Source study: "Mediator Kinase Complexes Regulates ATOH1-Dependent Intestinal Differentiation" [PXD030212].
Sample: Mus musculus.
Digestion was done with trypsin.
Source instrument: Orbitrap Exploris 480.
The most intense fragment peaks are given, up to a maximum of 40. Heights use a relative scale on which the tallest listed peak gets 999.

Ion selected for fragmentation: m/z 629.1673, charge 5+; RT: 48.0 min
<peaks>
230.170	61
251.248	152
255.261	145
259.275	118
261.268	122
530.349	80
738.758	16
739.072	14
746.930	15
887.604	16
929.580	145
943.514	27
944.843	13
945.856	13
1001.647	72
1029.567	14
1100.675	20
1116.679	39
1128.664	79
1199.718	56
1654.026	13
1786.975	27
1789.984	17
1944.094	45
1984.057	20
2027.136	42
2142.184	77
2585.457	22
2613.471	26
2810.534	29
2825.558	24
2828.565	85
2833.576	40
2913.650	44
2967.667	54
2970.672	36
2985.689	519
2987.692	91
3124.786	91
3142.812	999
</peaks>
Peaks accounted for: [(530.349, "y3 +PGK(+229.16)"), (887.604, "y4 +K(+229.16)"), (1001.647, "y5 +N"), (2142.184, "y13"), (929.580, "b4"), (1128.664, "b6 +AQ"), (1199.718, "b7 +A"), (1654.026, "b9 +PK(+229.16)"), (2027.136, "b12 +EED"), (1100.675, "a6"), (230.170, "whole tag")]
Best match: (+229.16)-K(+229.16)LNDAQAPK(+229.16)EEDNNK(+229.16)PGK(+229.16) - secure
Modifications: a TMT 6/10/11-plex tag on the N-terminus, a TMT 6/10/11-plex tag on K1, a TMT 6/10/11-plex tag on K9, a TMT 6/10/11-plex tag on K15 and a TMT 6/10/11-plex tag on K18 | Chemical formula: C123[13C]20H238N31[15N]5O41 | Theoretical neutral mass: 3140.8168 Da | Precursor error: -5.3 ppm | Explained intensity: 19% | Backbone bonds with an ion: 9 of 17 | Protein's organism: Staphylococcus aureus